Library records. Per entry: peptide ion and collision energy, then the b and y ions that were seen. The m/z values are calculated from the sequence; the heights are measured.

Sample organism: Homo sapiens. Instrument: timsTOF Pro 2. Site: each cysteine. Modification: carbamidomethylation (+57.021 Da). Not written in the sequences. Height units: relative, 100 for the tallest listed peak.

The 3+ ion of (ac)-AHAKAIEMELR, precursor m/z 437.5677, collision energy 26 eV
288.203 66 y(2)
395.710 87 y(6)++
417.246 53 y(3)
431.229 94 y(7)++
450.246 100 b(4)
495.276 32 y(8)++
548.286 15 y(4)
568.792 97 b(10)++

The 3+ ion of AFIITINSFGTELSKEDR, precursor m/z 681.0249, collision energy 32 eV
219.113 100 b(2)
332.197 30 b(3)
547.283 38 y(4)
748.373 97 y(13)++
798.897 89 y(14)++
855.439 88 y(15)++
1034.511 36 y(9)
1268.612 23 y(11)

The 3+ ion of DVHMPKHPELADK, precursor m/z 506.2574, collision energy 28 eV
333.177 42 y(3)
336.682 32 y(6)++
352.162 100 b(3)
405.211 91 y(7)++
423.208 28 b(7)++
446.261 53 y(4)
469.259 83 y(8)++
471.734 40 b(8)++
483.202 30 b(4)
517.785 56 y(9)++
536.256 46 b(9)++
575.304 10 y(5)
583.305 22 y(10)++
592.798 23 b(10)++
672.356 56 y(6)
708.350 11 b(6)
809.415 57 y(7)
1034.563 36 y(9)
1165.603 27 y(10)

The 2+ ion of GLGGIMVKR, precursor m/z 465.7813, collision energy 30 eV
228.134 20 b(3)
285.156 6 b(4)
303.214 14 y(2)
402.282 44 y(3)
533.323 90 y(4)
646.407 23 y(5)
703.428 43 y(6)
760.450 100 y(7)

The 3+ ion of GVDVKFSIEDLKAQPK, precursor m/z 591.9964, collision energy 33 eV
244.166 21 y(2)
272.124 23 b(3)
286.182 100 y(5)++
342.724 51 y(6)++
371.193 49 b(4)
443.261 52 y(4)
464.759 50 y(8)++
564.817 11 y(10)++
571.356 33 y(5)
638.351 31 y(11)++
684.440 43 y(6)
702.398 63 y(12)++
733.388 59 b(7)
751.932 23 y(13)++
799.467 10 y(7)
928.510 24 y(8)
975.515 46 b(9)
1041.594 11 y(9)
1090.542 21 b(10)
1128.626 36 y(10)
1275.694 24 y(11)

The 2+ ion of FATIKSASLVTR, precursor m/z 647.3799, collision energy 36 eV
561.340 73 b(5)
646.388 55 y(6)
648.372 100 b(6)
733.420 25 y(7)
861.515 48 y(8)
919.525 12 b(9)
1075.647 29 y(10)
1119.641 42 b(11)

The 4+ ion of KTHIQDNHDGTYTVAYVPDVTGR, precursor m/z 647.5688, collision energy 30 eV
322.672 67 y(6)++
432.257 60 y(4)
547.283 40 y(5)
589.314 48 y(11)++
644.336 100 y(6)
805.882 83 b(14)++
922.932 73 b(16)++
977.505 83 y(9)
1247.576 21 b(11)